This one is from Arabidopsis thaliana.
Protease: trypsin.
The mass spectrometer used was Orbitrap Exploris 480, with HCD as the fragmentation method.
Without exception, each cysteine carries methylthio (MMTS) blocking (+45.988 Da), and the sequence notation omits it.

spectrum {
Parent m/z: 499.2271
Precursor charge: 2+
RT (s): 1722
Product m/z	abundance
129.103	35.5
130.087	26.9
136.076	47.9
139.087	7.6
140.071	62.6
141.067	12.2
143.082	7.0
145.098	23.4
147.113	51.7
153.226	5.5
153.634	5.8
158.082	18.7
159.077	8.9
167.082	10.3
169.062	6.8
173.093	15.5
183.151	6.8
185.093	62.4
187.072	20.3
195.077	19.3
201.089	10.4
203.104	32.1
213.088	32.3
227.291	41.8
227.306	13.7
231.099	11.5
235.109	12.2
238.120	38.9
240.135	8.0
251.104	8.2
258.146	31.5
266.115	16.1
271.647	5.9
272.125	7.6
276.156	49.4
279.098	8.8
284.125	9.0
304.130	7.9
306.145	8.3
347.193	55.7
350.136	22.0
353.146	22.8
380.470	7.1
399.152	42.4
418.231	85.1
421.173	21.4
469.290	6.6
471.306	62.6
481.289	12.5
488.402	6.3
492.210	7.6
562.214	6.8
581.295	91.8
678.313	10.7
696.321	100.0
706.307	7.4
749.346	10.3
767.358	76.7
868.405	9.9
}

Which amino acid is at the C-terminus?
The residue is lysine (K).

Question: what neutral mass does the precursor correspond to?
996.440 Da, from (m/z − 1.00728) × 2.

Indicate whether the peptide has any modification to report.
The answer is no.

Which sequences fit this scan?
ETADYAAEK
Estimated probability: 99%

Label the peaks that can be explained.
147.11 -> y1, 276.16 -> y2, 347.19 -> y3, 418.23 -> y4, 581.30 -> y5, 696.32 -> y6, 767.36 -> y7, 868.41 -> y8, 231.10 -> b2, 129.10 -> y1-H2O, 130.09 -> y1-NH3, 258.15 -> y2-H2O, 678.31 -> y6-H2O, 749.35 -> y7-H2O, 213.09 -> b2-H2O, 284.13 -> b3-H2O, 399.15 -> b4-H2O, 562.21 -> b5-H2O, 203.10 -> a2, 143.08 -> internal-AA, 145.10 -> internal-TA-CO, 159.08 -> internal-AD-CO, 173.09 -> internal-TA, 187.07 -> internal-AD, 201.09 -> internal-AE, 235.11 -> internal-YA, 251.10 -> internal-DY-CO, 272.13 -> internal-AAE, 279.10 -> internal-DY, 306.15 -> internal-YAA, 350.14 -> internal-ADY, 421.17 -> internal-ADYA, 136.08 -> imm. Y